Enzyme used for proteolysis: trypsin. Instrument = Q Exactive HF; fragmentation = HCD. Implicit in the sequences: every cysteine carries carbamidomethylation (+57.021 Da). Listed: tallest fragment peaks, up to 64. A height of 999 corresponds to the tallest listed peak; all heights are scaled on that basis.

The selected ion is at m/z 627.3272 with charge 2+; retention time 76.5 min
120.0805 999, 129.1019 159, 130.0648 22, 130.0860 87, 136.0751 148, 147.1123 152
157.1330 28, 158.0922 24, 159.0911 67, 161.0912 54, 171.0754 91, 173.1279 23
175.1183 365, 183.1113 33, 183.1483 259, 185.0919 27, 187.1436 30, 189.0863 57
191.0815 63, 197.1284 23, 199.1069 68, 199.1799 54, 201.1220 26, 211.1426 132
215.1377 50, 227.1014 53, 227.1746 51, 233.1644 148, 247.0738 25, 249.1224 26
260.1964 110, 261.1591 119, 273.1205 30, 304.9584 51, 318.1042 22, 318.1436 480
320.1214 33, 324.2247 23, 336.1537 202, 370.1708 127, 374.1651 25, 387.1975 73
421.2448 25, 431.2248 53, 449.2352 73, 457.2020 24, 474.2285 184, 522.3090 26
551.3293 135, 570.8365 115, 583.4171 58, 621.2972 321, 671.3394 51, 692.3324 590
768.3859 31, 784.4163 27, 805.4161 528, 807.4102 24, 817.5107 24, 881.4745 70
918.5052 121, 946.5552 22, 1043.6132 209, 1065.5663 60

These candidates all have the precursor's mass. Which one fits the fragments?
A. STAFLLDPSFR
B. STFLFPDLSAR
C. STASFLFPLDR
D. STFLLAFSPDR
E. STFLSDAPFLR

(D)
Count of matched b and y ions: 4 for A, 7 for B, 3 for C, 11 for D and 7 for E.

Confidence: 99%
Peak assignments: Imm-F (120.0805) | y1-NH3 (158.0922) | a2 (161.0912) | b2-H2O (171.0754) | y1 (175.1183) | SP internal (185.0919) | b2 (189.0863) | LL-CO internal (199.1799) | LL internal (227.1746) | FL-CO internal (233.1644) | TF internal (249.1224) | FL internal (261.1591) | y2-NH3 (273.1205) | b3-H2O (318.1436) | b3 (336.1537) | y3-NH3 (370.1708) | y3 (387.1975) | a4 (421.2448) | b4-H2O (431.2248) | b4 (449.2352) | y4-NH3 (457.2020) | y4 (474.2285) | y5 (621.2972) | y6 (692.3324) | y7 (805.4161) | y8 (918.5052) | y9 (1065.5663)
Probably mixed in: LPPEFSPLIIK, 2+, precursor 627.38. Ions: y1 (147.1123) | b2 (211.1426) | y2 (260.1964) | y5 (583.4171) | b6 (671.3394) | b7 (768.3859) | y7 (817.5107) | b8 (881.4745) | y8 (946.5552) | y9 (1043.6132)